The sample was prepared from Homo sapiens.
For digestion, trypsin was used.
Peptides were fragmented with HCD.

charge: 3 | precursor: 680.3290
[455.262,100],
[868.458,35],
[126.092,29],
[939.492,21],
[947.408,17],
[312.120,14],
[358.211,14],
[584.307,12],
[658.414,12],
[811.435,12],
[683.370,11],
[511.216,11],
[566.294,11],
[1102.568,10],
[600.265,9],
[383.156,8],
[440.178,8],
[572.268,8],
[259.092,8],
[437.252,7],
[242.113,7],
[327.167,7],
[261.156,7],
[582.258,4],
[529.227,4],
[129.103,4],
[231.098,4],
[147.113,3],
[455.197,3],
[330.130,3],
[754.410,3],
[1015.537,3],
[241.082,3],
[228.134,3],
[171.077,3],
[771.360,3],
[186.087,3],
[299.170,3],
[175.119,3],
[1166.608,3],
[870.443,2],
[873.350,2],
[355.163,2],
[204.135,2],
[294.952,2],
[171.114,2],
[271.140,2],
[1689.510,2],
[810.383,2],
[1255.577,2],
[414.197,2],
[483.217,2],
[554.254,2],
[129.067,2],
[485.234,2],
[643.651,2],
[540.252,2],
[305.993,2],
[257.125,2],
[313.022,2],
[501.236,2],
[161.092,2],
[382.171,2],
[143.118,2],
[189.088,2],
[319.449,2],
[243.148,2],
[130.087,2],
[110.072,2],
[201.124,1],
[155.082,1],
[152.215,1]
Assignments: 147.113 = y1, 204.135 = y2, 261.156 = y3, 358.211 = y4, 455.262 = y5, 228.134 = y5^2, 584.307 = y6, 683.370 = y7, 754.410 = y8, 811.435 = y9, 868.458 = y10, 939.492 = y11, 1166.608 = y13, 259.092 = b2, 330.130 = b3, 529.227 = b6, 600.265 = b7, 873.350 = b10, 129.103 = y1-H2O, 130.087 = y1-NH3, 243.148 = y3-H2O, 566.294 = y6-H2O, 241.082 = b2-H2O, 312.120 = b3-H2O, 383.156 = b4-H2O, 440.178 = b5-H2O, 511.216 = b6-H2O, 582.258 = b7-H2O, 231.098 = a2, 572.268 = a7, 129.067 = int AG, 155.082 = int PG, 171.114 = int AV, 186.087 = int AGG, 257.125 = int AGGA, 271.140 = int AAGA, 299.170 = int GK[Acetyl]A, 414.197 = int GEGK[Acetyl], 126.092 = imm(K(ac)-NH3), 143.118 = imm(K(ac))
Proposed peptide: EEAAGAASGEGK[Acetyl]AGGAVEPPGGK
Match probability: 99%
Lower-ranked matches: nothing close
Formula: C84H135N25O34
Calculated monoisotopic mass: 2037.9603 Da
Mass error: +2.4 ppm
Source protein: Transcription factor Sp6 (SP6, Q3SY56)
Residues: 341-363
Neutral mass: 2037.965 Da